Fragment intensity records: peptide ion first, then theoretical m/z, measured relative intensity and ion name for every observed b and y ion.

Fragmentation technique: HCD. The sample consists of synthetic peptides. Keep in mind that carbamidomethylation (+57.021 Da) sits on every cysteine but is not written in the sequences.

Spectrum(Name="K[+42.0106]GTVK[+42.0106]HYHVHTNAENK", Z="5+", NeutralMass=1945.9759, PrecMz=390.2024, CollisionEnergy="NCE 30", m_z=[131.081, 147.113, 228.134, 231.121, 261.156, 329.182, 390.198, 407.196, 424.560, 428.250, 450.550, 458.242, 461.235, 496.257, 507.252, 518.272, 519.936, 567.806, 575.278, 636.336, 675.321, 676.326, 735.415, 898.478, 1134.605], I=[11, 65, 68, 7, 100, 61, 41, 4, 33, 10, 7, 21, 38, 32, 21, 60, 6, 23, 14, 22, 5, 13, 5, 6, 5], label=["y2 2+", "y1", "b2", "y4 2+", "y2", "b3", "y3", "y7 2+", "b10 3+", "b4", "y11 3+", "b11 3+", "y4", "b12 3+", "y12 3+", "b8 2+", "b13 3+", "b9 2+", "y5", "b10 2+", "y11 2+", "y6", "b6", "b7", "b9"])

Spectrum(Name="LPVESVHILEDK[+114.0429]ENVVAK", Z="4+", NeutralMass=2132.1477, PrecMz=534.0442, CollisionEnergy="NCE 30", m_z=[147.113, 211.144, 218.150, 310.213, 317.218, 330.190, 381.711, 416.287, 438.253, 439.255, 451.259, 457.921, 492.268, 494.795, 508.772, 526.287, 530.330, 535.282, 565.641, 573.293, 606.320, 608.655, 616.830, 629.836, 641.678, 659.372, 663.021, 674.029, 686.378, 754.907, 762.414, 802.420, 847.957, 875.499, 901.510, 912.479, 962.013, 1016.537, 1145.580, 1258.664], I=[41, 20, 64, 4, 52, 2, 37, 23, 19, 6, 17, 2, 12, 3, 7, 3, 50, 5, 4, 13, 10, 9, 13, 18, 18, 42, 3, 100, 10, 13, 20, 4, 22, 11, 4, 42, 13, 9, 9, 7], label=["y1", "b2", "y2", "b3", "y3", "y6 2+", "b7 2+", "y4", "b8 2+", "b4", "y7 2+", "y11 3+", "b12 3+", "b9 2+", "y8 2+", "b5", "y5", "b13 3+", "y14 3+", "y9 2+", "b15 3+", "y15 3+", "b11 2+", "y10 2+", "y16 3+", "y6", "b17 3+", "y17 3+", "y11 2+", "y12 2+", "b7", "b13 2+", "y14 2+", "b8", "y7", "y15 2+", "y16 2+", "y8", "y9", "y10"])

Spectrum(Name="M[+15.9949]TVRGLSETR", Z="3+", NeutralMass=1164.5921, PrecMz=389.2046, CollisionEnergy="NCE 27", m_z=[175.119, 246.624, 249.090, 276.167, 405.209, 409.728, 459.262, 492.241, 509.786, 561.281, 605.325, 662.347, 674.365], I=[5, 10, 2, 41, 19, 14, 100, 42, 38, 3, 1, 4, 1], label=["y1", "y4 2+", "b2", "y2", "y3", "y7 2+", "y8 2+", "y4", "y9 2+", "b5", "y5", "y6", "b6"])